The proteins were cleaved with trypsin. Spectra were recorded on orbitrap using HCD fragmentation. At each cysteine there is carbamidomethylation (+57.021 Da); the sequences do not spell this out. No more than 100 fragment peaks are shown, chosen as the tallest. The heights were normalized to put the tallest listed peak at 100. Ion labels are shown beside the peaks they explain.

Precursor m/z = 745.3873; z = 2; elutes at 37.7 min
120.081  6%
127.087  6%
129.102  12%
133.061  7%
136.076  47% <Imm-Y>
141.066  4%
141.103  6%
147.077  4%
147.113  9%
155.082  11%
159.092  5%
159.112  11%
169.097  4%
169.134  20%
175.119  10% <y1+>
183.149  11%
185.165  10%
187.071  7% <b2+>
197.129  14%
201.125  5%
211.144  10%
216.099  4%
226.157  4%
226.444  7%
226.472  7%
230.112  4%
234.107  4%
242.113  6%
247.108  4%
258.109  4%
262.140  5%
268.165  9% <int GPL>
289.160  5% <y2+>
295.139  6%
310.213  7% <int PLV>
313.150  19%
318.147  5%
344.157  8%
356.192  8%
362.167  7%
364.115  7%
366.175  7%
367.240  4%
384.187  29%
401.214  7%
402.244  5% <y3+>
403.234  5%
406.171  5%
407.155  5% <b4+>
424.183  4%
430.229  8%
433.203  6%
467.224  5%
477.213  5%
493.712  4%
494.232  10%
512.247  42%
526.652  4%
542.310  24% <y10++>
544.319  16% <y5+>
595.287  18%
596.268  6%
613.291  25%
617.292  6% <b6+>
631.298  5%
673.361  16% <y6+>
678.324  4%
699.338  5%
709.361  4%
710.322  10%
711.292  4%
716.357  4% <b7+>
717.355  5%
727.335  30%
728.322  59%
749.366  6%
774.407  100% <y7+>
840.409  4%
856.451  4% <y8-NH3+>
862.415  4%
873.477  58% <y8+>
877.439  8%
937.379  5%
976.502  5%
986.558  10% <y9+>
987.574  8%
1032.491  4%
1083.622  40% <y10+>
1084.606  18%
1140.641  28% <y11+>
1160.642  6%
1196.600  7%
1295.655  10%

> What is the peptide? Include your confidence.
  ADYGPLVTEAALNR - confident

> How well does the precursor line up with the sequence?
Expected m/z 745.3859; deviation +1.9 ppm.